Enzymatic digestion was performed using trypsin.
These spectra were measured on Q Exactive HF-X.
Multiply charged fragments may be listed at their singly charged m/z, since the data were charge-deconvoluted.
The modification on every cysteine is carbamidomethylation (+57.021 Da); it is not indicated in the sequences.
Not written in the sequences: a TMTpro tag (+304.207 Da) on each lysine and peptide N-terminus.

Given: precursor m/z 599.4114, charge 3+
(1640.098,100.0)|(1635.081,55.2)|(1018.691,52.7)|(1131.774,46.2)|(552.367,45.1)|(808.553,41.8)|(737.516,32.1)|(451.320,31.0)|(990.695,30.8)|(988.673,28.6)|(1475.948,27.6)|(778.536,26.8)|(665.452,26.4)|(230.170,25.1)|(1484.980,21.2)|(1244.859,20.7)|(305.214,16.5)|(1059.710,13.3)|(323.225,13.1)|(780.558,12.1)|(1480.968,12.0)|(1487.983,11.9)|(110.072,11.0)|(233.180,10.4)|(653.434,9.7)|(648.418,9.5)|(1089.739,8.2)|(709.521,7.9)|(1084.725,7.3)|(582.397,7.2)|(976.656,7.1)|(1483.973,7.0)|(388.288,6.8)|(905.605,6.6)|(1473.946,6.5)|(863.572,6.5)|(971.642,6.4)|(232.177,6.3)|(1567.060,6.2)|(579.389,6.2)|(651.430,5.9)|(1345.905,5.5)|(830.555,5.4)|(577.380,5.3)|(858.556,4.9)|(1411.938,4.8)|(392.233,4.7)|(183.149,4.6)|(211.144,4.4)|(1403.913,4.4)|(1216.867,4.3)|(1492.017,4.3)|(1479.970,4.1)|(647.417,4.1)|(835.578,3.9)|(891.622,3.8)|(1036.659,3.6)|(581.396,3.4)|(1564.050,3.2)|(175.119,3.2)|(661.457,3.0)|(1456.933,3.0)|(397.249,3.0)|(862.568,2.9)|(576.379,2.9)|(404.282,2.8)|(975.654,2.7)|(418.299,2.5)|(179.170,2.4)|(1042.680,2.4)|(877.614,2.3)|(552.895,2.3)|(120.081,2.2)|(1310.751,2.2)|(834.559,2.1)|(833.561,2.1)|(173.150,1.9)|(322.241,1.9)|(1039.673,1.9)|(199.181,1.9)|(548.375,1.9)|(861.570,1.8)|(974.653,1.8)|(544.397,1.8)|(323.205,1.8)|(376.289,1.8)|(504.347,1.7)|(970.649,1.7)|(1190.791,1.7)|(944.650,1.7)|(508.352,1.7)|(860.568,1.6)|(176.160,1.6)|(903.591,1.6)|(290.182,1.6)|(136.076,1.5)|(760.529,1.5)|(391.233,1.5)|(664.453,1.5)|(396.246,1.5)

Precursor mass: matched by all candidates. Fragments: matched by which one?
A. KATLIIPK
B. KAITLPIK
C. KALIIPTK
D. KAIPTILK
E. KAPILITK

KAPILITK, candidate E. Matching b and y ions: 8 for A, 7 for B, 8 for C, 8 for D and 14 for E.

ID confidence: very strong, 99%
Matched peaks: 1018.691: b4+; 1131.774: b5+; 552.367: y2+; 808.553: b2+; 737.516: b1+; 451.320: y1+; 990.695: a4+; 988.673: y6+; 778.536: y4+; 665.452: y3+; 1244.859: b6+; 305.214: whole tag; 1059.710: y7+; 780.558: a2+; 709.521: a1+; 905.605: b3+; 971.642: y6-NH3+; 1345.905: b7+; 183.149: int(PI-CO); 211.144: int(PI); 1216.867: a6+; 891.622: y5+; 1042.680: y7-NH3+; 877.614: a3+; 760.529: y4-H2O+; 664.453: b7-H2O++